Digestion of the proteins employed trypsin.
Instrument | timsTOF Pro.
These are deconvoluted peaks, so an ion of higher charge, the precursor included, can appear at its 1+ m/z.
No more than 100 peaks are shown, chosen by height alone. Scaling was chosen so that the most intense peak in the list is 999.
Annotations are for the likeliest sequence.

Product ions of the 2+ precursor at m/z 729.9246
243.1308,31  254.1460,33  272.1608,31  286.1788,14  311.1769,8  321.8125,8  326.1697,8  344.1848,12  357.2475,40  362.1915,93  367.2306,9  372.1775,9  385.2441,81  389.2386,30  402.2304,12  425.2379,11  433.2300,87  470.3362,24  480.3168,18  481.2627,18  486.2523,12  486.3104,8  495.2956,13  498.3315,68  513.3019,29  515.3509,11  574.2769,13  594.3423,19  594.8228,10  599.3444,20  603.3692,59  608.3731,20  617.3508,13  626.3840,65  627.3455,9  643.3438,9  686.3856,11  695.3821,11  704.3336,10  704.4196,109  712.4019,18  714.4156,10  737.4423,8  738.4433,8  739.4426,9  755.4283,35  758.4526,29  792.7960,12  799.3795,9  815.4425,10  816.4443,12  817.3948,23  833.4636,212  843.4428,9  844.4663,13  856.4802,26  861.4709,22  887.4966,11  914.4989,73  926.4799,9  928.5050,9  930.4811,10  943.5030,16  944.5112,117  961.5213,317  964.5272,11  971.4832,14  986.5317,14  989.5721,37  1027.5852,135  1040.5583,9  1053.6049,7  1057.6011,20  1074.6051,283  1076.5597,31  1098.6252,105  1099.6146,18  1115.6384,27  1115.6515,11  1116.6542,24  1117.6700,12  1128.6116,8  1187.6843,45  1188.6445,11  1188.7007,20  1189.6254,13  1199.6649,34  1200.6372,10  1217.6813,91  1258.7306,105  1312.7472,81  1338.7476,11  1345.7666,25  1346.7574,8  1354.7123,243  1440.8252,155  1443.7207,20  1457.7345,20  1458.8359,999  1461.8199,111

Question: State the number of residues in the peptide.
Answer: Residues: 12.

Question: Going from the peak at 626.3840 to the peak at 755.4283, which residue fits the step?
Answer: The difference is 129.0443, which corresponds to glutamate (E), residue mass 129.0426.

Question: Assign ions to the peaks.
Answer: {"389.2386": "y3", "603.3692": "y4", "704.4196": "y5", "833.4636": "y6", "961.5213": "y7", "481.2627": "y7++", "1074.6051": "y8", "1187.6843": "y9", "594.3423": "y9++", "1258.7306": "y10", "1345.7666": "y11", "272.1608": "b3", "385.2441": "b4", "498.3315": "b5", "626.3840": "b6", "755.4283": "b7", "856.4802": "b8", "1199.6649": "b10", "1312.7472": "b11", "815.4425": "y6-H2O", "816.4443": "y6-NH3", "943.5030": "y7-H2O", "944.5112": "y7-NH3", "254.1460": "b3-H2O", "367.2306": "b4-H2O", "480.3168": "b5-H2O", "608.3731": "b6-H2O", "357.2475": "a4", "470.3362": "a5", "1458.8359": "precursor", "326.1697": "int(K(+86.04)E-H2O)", "344.1848": "int(K(+86.04)E)"}

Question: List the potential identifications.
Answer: LSALLQETK(+86.04)ELK
Confidence: very likely

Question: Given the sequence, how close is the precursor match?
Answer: Theoretical m/z 729.9243; mass error +0.4 ppm.

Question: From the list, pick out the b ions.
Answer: b3, b4, b5, b6, b7, b8, b10 and b11.

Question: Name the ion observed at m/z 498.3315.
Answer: Ion b5 is the peak at m/z 498.3315: the first 5 residues (LSALL), charge 1+.